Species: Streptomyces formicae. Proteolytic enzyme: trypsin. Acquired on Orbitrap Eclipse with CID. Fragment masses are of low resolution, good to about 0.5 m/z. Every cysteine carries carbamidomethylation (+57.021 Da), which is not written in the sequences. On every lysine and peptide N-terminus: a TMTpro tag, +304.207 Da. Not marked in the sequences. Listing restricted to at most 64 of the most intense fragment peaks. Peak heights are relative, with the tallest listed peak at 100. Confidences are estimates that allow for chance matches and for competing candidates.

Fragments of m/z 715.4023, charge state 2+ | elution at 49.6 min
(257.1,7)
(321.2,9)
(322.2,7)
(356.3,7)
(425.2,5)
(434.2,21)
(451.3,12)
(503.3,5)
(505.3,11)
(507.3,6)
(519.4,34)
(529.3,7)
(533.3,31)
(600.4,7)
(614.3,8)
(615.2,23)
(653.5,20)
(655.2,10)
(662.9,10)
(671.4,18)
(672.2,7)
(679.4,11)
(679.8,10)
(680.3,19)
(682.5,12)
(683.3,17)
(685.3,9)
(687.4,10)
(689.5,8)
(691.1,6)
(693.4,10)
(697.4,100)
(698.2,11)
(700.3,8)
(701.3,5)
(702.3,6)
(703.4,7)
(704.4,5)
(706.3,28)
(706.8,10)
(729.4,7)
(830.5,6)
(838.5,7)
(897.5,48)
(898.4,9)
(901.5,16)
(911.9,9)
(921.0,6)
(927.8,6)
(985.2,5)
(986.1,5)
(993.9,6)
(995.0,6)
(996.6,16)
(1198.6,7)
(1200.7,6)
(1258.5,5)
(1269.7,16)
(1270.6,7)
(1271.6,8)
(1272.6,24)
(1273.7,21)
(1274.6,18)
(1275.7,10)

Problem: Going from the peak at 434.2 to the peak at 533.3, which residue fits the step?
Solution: The gap equals 99.1 and corresponds to valine (V), which has a residue mass of 99.1.

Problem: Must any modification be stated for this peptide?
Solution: No reportable modification.

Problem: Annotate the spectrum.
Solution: 529.3 y5 | 600.4 y6 +A | 897.5 y9 +PVT | 996.6 y10 +V | 434.2 b1 +E | 533.3 b2 +V | 729.4 b4 +PV | 830.5 b5 +T | 901.5 b6 +A | 1198.6 b9 +PAE | 683.3 y7-H2O | 505.3 a2 | 706.3 prec-H2O²⁺ | 898.4 y9 isotope

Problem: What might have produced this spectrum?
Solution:
- EVPVTAPAEGR (prob. 0.99)

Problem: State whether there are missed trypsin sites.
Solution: There are none.

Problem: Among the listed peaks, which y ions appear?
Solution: y5, y6, y9 and y10.